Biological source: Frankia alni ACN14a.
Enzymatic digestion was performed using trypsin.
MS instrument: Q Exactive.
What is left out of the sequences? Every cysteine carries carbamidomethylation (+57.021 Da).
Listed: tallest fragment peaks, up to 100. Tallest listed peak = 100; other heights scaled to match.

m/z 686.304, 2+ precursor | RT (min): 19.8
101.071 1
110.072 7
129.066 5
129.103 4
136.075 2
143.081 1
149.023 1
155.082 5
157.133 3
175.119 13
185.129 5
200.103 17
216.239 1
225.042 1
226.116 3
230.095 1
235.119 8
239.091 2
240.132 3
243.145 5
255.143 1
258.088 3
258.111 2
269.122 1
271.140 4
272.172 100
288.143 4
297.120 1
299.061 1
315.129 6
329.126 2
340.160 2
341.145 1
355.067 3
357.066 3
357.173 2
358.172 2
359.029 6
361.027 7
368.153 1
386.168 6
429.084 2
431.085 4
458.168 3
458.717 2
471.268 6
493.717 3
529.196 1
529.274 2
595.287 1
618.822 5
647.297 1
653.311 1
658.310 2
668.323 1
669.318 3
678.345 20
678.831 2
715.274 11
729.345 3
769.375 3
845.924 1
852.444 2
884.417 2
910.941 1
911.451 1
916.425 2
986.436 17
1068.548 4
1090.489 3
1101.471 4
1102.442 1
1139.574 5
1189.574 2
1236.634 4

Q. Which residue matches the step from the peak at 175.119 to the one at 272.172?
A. The observed gap, 97.053, agrees with the residue mass of proline (P), 97.053.

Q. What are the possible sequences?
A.
1. AGAADPCAEAADPR | 99%

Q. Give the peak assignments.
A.
101.071 a(2)
129.066 b(2)
143.081 int. AA
175.119 y(1)
200.103 b(3)
243.145 a(4)
255.143 y(2)-NH3
271.140 b(4)
272.172 y(2)
315.129 int. GAAD
329.126 int. PCA
358.172 a(5)
368.153 b(5)-H2O
386.168 b(5)
458.168 int. PCAE
493.717 y(9)++
529.274 y(5)
658.310 y(6)
986.436 y(9)
1101.471 y(10)

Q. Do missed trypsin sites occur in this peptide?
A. Zero missed sites.

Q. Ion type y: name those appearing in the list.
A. y1, y2, y5, y6, y9 and y10.